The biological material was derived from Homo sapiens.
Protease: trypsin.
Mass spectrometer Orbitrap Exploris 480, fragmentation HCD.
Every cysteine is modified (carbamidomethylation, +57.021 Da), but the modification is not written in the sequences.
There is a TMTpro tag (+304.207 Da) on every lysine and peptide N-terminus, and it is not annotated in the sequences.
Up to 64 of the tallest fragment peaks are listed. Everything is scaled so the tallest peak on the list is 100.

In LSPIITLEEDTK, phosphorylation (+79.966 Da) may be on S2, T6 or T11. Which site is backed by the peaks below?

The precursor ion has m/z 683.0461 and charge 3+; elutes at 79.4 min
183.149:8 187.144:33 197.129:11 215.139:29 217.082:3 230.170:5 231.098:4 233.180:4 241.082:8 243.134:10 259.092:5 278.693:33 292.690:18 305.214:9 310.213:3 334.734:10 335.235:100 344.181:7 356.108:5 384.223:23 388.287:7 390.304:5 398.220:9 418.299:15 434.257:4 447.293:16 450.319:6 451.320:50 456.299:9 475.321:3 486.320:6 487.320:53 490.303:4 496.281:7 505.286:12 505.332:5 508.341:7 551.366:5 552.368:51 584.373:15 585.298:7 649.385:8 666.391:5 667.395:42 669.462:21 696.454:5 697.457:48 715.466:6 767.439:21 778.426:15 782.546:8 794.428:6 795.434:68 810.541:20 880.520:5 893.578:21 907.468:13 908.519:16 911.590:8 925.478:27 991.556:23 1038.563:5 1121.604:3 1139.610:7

On the basis of b4 at 795.434, b5 at 908.519 and y7 at 1139.610, the site that fits is S2, not T6. The ion evidence from y2 at 552.368, y3 at 667.395 and b4 at 795.434 matches a modified S2 and not a modification on T11. The site is S2, and the peptide is written LS[Phospho]PIITLEEDTK.

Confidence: confident, 99%
Labelled peaks:
187.144,int(IT-CO)
197.129,int(IT-H2O)
215.139,int(IT)
217.082,int(DT)
231.098,int(EE-CO)
241.082,int(EE-H2O)
243.134,int(LE)
259.092,int(EE)
305.214,cleaved tag
344.181,int(TLE)
390.304,a1
418.299,b1
451.320,y1
487.320,b2-H3PO4
552.368,y2
584.373,b3-H3PO4
585.298,b2
649.385,y3-H2O
667.395,y3
697.457,b4-H3PO4
767.439,a4
778.426,y4-H2O
795.434,b4
810.541,b5-H3PO4
880.520,a5
907.468,y5-H2O
908.519,b5
911.590,b6-H3PO4
925.478,y5
991.556,b6-H2O
1038.563,y6
1121.604,y7-H2O
1139.610,y7